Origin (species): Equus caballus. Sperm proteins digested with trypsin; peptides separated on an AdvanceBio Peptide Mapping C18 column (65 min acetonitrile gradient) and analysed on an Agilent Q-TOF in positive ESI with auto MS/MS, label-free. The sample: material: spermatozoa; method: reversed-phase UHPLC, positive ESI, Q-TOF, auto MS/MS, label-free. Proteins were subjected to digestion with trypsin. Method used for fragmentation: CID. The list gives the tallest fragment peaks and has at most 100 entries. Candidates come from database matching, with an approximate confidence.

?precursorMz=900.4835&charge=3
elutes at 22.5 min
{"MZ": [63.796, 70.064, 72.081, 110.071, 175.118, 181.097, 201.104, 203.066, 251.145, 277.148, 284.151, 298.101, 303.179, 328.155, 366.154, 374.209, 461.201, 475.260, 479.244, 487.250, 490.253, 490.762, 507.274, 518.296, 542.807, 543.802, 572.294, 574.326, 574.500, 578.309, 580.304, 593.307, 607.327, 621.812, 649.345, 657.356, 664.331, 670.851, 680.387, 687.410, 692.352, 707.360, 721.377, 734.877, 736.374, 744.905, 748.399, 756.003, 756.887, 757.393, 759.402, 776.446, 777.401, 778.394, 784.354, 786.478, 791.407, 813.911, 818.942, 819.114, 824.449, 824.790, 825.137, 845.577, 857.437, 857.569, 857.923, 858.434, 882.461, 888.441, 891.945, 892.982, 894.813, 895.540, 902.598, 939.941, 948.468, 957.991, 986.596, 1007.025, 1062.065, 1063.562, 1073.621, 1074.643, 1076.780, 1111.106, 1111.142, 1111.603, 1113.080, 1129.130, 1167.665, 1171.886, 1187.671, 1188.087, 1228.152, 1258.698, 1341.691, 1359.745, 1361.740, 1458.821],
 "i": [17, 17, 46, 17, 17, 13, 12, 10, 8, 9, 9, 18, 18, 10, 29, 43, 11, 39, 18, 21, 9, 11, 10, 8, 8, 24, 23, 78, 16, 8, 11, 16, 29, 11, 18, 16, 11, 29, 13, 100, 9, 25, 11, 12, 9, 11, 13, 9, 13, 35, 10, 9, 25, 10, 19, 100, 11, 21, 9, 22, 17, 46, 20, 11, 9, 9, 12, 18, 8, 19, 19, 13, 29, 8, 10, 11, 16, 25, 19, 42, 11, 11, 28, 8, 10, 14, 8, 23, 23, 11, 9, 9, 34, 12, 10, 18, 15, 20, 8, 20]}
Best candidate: MPHIVASKDYVVTANSSLVIVTAGAR - 0.99
Modifications: none
Formula: C119H199N33O36S
Theoretical neutral mass: 2698.4476 Da
Backbone bonds with an ion: 20 of 25
Source protein: L-lactate dehydrogenase (LDHAL6B, A0A9L0SXS2)
Organism: Equus caballus
Fragment assignments: immonium P 70.064, immonium V 72.081, immonium H 110.071, y1 175.118, a2 201.104, y3 303.179, b3 366.154, y4 374.209, y5 475.260, b4 479.244, b9 2+ 490.253, y6 574.326, b5 578.309, b6 649.345, b12 2+ 670.851, y14 2+ 680.387, y7 687.410, b13 2+ 721.377, b7 736.374, b14 2+ 756.887, y8 786.478, b15 2+ 813.911, y24 3+ 824.449, y24 3+ isotope 824.790, b16 2+ 857.437, b17-H2O 2+ 891.945, precursor-NH3 3+ 894.813, b18-H2O 2+ 948.468, y10 986.596, b19 2+ 1007.025, b20 2+ 1063.562, y11 1073.621, y22 2+ 1111.106, y22 2+ isotope 1111.603, b21 2+ 1113.080, y23 2+ 1167.665, y12 1187.671, y13 1258.698, y14 1359.745, y15 1458.821